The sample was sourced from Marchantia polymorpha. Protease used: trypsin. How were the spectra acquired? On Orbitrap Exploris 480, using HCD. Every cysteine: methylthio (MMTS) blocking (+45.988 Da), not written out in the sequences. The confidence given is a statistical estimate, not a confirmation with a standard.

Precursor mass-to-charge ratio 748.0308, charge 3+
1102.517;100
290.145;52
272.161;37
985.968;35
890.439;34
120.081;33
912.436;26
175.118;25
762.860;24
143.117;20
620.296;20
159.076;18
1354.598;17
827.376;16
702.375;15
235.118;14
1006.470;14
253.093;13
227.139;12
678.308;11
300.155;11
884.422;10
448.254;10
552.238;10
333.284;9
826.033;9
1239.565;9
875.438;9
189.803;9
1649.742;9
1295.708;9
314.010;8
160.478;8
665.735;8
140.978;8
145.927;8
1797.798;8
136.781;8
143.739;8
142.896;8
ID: TGIFGIEAVDHPDGMALIDDR, 99%
Mods: none | Chemical formula: C97H152N26O33S | Matched intensity: 70% | Cleavages seen: 12 of 20 | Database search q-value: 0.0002 | Measured neutral mass: 2241.071 Da
Assigned peaks: {"120.081": "Imm-F", "159.076": "b2", "175.118": "y1", "235.118": "internal HP", "253.093": "internal DH", "272.161": "b3", "290.145": "y2", "300.155": "internal GIE", "620.296": "y11(2+)", "702.375": "y6", "762.860": "y14(2+)", "827.376": "y15(2+)", "890.439": "y8", "912.436": "y17(2+)", "985.968": "y18(2+)", "1102.517": "y10", "1239.565": "y11", "1354.598": "y12"}